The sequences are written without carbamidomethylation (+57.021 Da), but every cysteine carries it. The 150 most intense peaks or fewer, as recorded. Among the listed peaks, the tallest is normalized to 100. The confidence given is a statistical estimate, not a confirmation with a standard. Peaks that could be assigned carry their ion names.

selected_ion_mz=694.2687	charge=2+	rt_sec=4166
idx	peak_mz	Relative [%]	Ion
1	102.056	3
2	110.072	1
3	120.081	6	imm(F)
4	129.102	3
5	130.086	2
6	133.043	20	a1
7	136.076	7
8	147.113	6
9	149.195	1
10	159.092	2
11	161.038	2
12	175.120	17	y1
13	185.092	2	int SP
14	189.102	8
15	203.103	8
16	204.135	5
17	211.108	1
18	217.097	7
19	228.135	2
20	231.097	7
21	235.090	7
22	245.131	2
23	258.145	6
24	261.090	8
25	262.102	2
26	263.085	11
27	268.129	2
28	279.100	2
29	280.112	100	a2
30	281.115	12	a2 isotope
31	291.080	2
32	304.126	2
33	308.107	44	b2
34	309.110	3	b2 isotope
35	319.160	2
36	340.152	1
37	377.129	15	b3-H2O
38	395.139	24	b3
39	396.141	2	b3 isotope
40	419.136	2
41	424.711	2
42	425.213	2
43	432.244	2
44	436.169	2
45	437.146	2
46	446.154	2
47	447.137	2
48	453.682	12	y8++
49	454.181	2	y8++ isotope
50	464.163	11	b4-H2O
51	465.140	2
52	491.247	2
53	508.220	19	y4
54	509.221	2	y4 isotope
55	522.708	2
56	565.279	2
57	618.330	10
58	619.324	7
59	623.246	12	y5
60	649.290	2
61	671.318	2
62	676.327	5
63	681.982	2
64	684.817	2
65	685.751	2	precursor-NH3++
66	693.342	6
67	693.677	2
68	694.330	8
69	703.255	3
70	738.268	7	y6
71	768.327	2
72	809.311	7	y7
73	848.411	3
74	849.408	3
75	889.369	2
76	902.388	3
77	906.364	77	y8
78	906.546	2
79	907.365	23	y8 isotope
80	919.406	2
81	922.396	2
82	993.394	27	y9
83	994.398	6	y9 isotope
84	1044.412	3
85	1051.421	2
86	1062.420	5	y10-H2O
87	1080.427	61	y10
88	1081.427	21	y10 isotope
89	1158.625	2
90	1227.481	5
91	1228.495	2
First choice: CFSSPADDSMDR [99%]
Mods: only the fixed ones
Elemental formula: C54H82N16O23S2
Mass error: +3.5 ppm
Share of listed intensity explained: 72%
Protein: Hsp70-binding protein 1 (HSPBP1, Q9NZL4)
Residues: 348-359
Protein's organism: Homo sapiens
Neutral mass: 1386.523 Da
Residues the ladder does not order: C1-F2, S9-D11

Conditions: Derived from Homo sapiens. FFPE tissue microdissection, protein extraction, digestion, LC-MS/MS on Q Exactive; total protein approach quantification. Sample conditions: material: colorectal tissue, microdissected cells (FFPE); clinical group: adenoma. The data were collected using HCD fragmentation.